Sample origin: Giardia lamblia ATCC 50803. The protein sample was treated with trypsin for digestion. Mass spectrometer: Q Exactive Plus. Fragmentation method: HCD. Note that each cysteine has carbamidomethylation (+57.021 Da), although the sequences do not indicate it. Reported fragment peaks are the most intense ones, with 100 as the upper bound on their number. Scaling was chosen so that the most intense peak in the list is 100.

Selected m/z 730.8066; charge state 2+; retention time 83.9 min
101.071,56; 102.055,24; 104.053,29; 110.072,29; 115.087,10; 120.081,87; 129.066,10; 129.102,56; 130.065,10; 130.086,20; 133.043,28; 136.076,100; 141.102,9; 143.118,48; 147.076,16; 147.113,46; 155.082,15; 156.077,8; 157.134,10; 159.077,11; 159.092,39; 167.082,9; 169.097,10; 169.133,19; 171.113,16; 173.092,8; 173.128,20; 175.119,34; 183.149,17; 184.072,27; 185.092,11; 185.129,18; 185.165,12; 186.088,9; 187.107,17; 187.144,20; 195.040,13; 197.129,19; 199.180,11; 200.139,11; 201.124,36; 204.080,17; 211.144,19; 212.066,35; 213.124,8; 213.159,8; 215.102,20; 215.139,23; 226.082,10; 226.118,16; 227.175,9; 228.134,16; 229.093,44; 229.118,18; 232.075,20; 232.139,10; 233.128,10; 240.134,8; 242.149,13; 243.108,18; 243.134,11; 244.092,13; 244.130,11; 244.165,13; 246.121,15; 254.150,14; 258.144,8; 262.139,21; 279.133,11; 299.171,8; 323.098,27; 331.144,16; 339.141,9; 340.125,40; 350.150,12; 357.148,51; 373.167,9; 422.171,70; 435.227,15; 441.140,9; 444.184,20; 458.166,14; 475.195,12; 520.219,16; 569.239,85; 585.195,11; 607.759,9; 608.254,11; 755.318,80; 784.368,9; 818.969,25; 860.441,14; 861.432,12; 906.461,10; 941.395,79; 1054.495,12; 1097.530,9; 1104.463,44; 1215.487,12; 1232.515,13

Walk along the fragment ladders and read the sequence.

Precursor (2+) at m/z 730.8066: neutral mass 1459.599 Da.

For the y series, read from the C-terminus and start from water plus a proton (19.018):
y1 147.113: +128.095 = K
y2 262.139: +115.026 = D
y3 422.171: +160.032 = C(+57.02)
y4 569.239: +147.068 = F
y5 755.318: +186.079 = W
y6 941.395: +186.077 = W
y7 1104.463: +163.068 = Y
y8 1232.515: +128.052 = Q
Remaining mass between the last y ion and MH+: 228.09 = maybe M + P, or N + N; order not shown

b-ion ladder, read starting at the N-terminus, from a single proton (1.007):
b2 229.093: +228.086 = maybe M + P, or N + N; order not shown
b3 357.148: +128.055 = Q
b4 520.219: +163.071 = Y

Putting the steps together: [gap 228.086]QYWWFCDK. This is not a full sequence.

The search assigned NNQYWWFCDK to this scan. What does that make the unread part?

228.086: NN, 228.086 by calculation
Total: 1459.598 Da calculated, 1459.599 Da from the precursor.

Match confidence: 99%
Ion assignments:
y1 +K: 147.113
y2 +D: 262.139
y3 +C: 422.171
y4 +F: 569.239
y5 +W: 755.318
y6 +W: 941.395
y7 +Y: 1104.463
y8 +Q: 1232.515
b2 +NN: 229.093
b3 +Q: 357.148
b4 +Y: 520.219
y1-H2O: 129.102
y1-NH3: 130.086
y2-H2O: 244.130
y8-NH3: 1215.487
y8-H2O²⁺: 607.759
y8-NH3²⁺: 608.254
b2-NH3: 212.066
b3-H2O: 339.141
b3-NH3: 340.125
internal NQ: 243.108
internal YW: 350.150
internal WW: 373.167
imm(Q): 101.071
imm(F): 120.081
imm(C(cam)): 133.043
imm(Y): 136.076
imm(W): 159.092